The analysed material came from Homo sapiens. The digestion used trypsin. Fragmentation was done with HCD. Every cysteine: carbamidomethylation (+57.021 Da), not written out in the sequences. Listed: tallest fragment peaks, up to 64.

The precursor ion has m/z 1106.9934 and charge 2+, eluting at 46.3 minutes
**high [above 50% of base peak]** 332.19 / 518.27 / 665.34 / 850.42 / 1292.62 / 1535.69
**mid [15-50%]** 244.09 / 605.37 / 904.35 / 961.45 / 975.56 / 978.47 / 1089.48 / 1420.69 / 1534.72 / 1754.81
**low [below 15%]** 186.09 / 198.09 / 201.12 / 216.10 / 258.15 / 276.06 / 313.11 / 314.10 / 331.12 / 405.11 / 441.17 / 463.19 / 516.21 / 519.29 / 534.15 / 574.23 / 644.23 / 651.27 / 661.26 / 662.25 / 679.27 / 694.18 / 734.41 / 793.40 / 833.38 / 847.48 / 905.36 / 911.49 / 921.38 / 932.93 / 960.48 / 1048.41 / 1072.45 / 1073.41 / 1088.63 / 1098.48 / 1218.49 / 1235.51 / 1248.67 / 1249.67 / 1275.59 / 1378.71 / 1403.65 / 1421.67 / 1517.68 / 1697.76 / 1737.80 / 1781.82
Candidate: N(+0.98)QSQGYNQWQQGQFWGQK
Probability correct: 55%
Alternative assignments: NQ(+0.98)SQGYNQWQQGQFWGQK 45%
Protein: Heterogeneous nuclear ribonucleoprotein U (HNRNPU, Q00839); Residues: 797-814; Protein's organism: Homo sapiens
Fragment matches (best match):
y3: 332.19
y7: 850.42
y4: 518.27
y5: 665.34
y10: 1292.62
y8: 978.47
y12: 1534.72
y14: 1754.81
b2: 244.09
y8-NH3: 961.45
y11: 1420.69
b8-NH3: 904.35
b6-H2O: 661.26
b6: 679.27
a2: 216.10
y11-NH3: 1403.65
b4-H2O: 441.17
y6: 793.40
b3-NH3: 314.10
b3: 331.12
y12-NH3: 1517.68
y10-NH3: 1275.59
b3-H2O: 313.11
b10: 1235.51
a6: 651.27
b5: 516.21
int. QGYN: 463.19
b10-NH3: 1218.49
y2-NH3: 258.15
parent-NH3++: 1098.48
int. QG: 186.09